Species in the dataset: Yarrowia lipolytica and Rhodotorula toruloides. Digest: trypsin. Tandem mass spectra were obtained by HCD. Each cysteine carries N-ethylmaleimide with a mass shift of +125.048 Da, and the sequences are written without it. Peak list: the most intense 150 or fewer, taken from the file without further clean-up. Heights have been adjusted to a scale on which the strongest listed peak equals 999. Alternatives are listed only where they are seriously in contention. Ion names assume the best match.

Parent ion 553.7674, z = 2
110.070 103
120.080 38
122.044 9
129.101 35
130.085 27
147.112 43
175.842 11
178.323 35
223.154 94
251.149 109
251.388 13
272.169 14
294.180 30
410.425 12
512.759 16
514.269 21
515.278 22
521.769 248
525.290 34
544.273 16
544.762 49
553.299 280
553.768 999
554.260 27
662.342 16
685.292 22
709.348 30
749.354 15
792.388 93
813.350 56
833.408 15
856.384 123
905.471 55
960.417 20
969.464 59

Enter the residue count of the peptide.
Number of residues: 9.

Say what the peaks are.
imm H 110.070; imm F 120.080; y1-H2O 129.101; y1-NH3 130.085; y1 147.112; a2 223.154; b2 251.149; y2 294.180; parent-CH4SO++ 521.769; parent-H2O++ 544.762; parent++ 553.768; b6 685.292; y6 709.348; b7-CH4SO 749.354; y7-CH4SO 792.388; b7 813.350; y7 856.384; y8-CH4SO 905.471; b8 960.417; y8 969.464

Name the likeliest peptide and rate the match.
HLM(+15.99)GTEQFK (0.99)

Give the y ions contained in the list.
y1, y2, y6, y7 and y8.